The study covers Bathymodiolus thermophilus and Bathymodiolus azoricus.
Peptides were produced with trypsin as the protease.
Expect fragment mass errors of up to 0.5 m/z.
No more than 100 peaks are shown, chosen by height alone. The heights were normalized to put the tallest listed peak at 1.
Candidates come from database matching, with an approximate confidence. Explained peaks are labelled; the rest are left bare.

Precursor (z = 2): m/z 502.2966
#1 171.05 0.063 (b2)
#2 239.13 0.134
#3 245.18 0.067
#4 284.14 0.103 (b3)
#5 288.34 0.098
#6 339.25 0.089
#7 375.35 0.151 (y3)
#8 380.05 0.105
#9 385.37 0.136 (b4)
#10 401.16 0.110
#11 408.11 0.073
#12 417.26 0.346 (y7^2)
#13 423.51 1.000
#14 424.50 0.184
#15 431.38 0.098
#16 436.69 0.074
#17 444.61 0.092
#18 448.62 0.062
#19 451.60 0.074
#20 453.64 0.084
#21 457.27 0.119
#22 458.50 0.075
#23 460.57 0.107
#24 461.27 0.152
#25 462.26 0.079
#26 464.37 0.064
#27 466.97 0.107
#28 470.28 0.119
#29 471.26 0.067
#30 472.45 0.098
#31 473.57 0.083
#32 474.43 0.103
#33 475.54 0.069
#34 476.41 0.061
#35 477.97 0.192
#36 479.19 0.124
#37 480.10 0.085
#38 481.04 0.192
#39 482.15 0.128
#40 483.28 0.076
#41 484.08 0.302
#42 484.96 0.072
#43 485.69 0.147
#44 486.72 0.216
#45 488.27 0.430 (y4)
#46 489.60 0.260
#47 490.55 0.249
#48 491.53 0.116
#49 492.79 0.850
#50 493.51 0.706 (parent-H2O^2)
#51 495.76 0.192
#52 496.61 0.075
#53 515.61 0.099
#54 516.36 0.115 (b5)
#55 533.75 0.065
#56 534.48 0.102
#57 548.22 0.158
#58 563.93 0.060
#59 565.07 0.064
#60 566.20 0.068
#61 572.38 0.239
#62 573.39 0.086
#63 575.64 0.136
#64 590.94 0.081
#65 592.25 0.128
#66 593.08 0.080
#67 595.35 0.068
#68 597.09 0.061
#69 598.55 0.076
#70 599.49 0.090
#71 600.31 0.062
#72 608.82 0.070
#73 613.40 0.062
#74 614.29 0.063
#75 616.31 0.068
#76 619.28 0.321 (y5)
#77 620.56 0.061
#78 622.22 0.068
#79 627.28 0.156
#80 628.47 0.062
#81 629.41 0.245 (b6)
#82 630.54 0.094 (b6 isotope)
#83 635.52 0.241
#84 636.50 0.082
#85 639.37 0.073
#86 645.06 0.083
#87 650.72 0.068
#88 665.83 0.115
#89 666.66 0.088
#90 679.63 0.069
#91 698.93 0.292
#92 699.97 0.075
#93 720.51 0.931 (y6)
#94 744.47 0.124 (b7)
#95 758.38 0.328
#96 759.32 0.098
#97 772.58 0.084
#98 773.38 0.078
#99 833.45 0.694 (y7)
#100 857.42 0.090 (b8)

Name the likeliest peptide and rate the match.
GLITMLDLK - almost certain

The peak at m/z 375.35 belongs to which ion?
Identity of m/z 375.35: y3 - the last 3 residues (DLK), charge 1+.

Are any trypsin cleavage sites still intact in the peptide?
The peptide contains none.

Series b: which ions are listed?
b2, b3, b4, b5, b6, b7 and b8.